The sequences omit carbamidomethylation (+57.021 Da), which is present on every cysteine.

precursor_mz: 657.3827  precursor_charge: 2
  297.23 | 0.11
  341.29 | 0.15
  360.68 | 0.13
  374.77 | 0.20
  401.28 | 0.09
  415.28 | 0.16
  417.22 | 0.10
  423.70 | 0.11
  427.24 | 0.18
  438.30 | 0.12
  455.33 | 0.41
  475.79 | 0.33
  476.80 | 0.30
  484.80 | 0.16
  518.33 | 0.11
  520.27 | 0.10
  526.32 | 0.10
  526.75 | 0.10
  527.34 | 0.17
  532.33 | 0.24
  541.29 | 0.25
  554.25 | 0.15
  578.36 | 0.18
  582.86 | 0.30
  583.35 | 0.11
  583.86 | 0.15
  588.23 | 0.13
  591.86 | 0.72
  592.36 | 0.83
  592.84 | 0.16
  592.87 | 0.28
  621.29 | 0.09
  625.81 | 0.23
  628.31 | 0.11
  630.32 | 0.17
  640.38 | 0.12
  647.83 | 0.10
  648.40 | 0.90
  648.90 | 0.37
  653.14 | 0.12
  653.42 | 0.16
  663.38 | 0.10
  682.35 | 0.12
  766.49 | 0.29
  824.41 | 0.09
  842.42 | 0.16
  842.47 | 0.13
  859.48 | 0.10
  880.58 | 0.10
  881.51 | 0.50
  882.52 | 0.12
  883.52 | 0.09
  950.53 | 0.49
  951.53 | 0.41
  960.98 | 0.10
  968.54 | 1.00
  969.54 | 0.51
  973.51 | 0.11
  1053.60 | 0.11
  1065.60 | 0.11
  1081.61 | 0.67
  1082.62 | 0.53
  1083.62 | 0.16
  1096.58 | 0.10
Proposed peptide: KIVNPTLDSLTL [0.99]
PTMs: none | Intensity explained: 47% | Bonds covered: 8 of 11 | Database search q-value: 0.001 | Protein's organism: Homo sapiens | Measured neutral mass: 1312.751 Da | Residues whose order the peaks leave open: K1-V3, P5-T6
Ion assignments: 859.48 -> y8, 973.51 -> y9, 341.29 -> b3, 455.33 -> b4, 653.42 -> b6, 766.49 -> b7, 881.51 -> b8, 968.54 -> b9, 1081.61 -> b10, 591.86 -> b11²⁺, 415.28 -> y4-H2O, 438.30 -> b4-NH3, 950.53 -> b9-H2O, 427.24 -> a4, 648.40 -> precursor-H2O²⁺, 882.52 -> b8 iso1, 969.54 -> b9 iso1, 1082.62 -> b10 iso1

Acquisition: Sample species: Homo sapiens. The protease used was chymotrypsin. MS used: timsTOF Pro 2. Low-resolution MS/MS; allow 0.5 m/z on fragment masses.